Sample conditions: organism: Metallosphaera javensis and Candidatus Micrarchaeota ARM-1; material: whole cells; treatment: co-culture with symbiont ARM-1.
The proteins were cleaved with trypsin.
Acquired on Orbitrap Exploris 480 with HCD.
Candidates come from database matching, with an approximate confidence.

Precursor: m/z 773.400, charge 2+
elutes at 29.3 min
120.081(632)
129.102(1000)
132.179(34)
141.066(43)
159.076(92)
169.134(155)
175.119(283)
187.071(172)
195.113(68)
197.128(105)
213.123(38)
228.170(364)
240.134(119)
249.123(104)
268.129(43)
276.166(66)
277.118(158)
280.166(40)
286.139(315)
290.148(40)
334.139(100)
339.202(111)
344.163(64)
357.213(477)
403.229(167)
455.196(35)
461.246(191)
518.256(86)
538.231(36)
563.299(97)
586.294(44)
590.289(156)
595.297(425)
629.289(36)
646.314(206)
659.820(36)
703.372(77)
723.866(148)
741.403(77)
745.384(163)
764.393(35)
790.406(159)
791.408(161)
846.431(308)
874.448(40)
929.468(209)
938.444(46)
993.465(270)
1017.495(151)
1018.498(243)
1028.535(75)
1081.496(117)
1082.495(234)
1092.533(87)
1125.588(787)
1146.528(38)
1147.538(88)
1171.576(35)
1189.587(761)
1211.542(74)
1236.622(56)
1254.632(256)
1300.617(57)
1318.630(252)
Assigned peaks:
175.119 → y_1 +R
290.148 → y_2 +D
403.229 → y_3 +L
518.256 → y_4 +D
646.314 → y_5 +Q
745.384 → y_6 +V
846.431 → y_7 +T
993.465 → y_8 +M[Oxidation]
1092.533 → y_9 +V
1189.587 → y_10 +P
595.297 → y_10++
1318.630 → y_11 +E
659.820 → y_11++
723.866 → y_12++ +K
228.170 → b_2 +VK
357.213 → b_3 +E
1028.535 → b_9
629.289 → y_5-NH3
929.468 → y_8-CH4SO
1125.588 → y_10-CH4SO
1171.576 → y_10-H2O
563.299 → y_10-CH4SO++
586.294 → y_10-H2O++
1254.632 → y_11-CH4SO
1300.617 → y_11-H2O
339.202 → b_3-H2O
741.403 → parent-CH4SO++
764.393 → parent-H2O++
169.134 → internal PV-CO
197.128 → internal PV
344.163 → internal PVM[Oxidation]
Assignment: VKEPVM[Oxidation]TVQDLDR
Confidence in the match: confident, 99%
Elemental formula: C65H112N18O23S; Monoisotopic mass: 1544.7868 Da; Share of listed intensity explained: 56%; Bonds covered: 12 of 12; Measured neutral mass: 1544.785 Da; Stretches of unproven order: none
Probable second peptide in the scan: GEFESGM[Oxidation]SLEGQTR [z=2] - b_2 187.071, y_2 276.166, b_3 334.139, y_4 461.246, y_5 590.289, y_6 703.372, y_7 790.406, y_10 1081.496